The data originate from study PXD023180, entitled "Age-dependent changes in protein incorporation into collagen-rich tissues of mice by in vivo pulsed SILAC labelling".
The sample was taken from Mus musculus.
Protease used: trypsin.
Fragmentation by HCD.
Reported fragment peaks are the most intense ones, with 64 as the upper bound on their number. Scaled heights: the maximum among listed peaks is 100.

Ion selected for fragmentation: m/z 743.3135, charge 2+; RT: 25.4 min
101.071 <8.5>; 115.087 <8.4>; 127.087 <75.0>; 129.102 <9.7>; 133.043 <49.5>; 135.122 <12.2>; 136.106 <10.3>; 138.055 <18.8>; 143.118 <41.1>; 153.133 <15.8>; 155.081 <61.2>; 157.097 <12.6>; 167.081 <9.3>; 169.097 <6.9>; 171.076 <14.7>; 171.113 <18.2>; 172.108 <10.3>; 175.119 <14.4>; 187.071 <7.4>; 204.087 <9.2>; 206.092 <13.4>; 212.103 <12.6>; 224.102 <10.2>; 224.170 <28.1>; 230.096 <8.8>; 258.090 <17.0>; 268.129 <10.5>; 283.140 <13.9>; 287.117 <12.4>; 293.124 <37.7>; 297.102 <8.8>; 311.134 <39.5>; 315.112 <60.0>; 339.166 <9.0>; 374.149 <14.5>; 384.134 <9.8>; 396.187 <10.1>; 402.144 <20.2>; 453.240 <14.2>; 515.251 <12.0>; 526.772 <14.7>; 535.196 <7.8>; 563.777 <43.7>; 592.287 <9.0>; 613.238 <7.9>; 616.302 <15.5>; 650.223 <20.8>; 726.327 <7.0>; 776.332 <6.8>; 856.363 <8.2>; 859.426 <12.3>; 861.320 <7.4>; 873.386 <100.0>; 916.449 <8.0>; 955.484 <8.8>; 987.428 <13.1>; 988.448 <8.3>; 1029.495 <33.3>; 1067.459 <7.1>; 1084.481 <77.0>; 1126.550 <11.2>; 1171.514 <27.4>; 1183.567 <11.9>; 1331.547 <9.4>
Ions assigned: a2 = 127.087, Imm-C(cam) = 133.043, y1-H2O = 135.122, y1-NH3 = 136.106, y1 = 153.133, b2 = 155.081, internal DA = 187.071, internal PN = 212.103, y2 = 224.170, internal PC[+57.0215]-CO = 230.096, internal PC[+57.0215] = 258.090, a3 = 287.117, b3-H2O = 297.102, b3 = 315.112, a4 = 374.149, b4-H2O = 384.134, internal SPNP = 396.187, b4 = 402.144, y4 = 453.240, internal NPC[+57.0215]Y = 535.196, b6 = 613.238, y5 = 616.302, internal PC[+57.0215]YND = 650.223, y6 = 776.332, y7-NH3 = 856.363, y7 = 873.386, y8 = 987.428, y9-NH3 = 1067.459, y9 = 1084.481, y10 = 1171.514, y11 = 1331.547
Leading candidate: GPC[+57.0215]SPNPC[+57.0215]YNDAK[+6.0201]
Reliability: 99%
Precursor error: +0.3 ppm
Matched intensity: 60%
Cleavages seen: 10 of 12
Residues the ladder does not order: G1-P2, N10-D11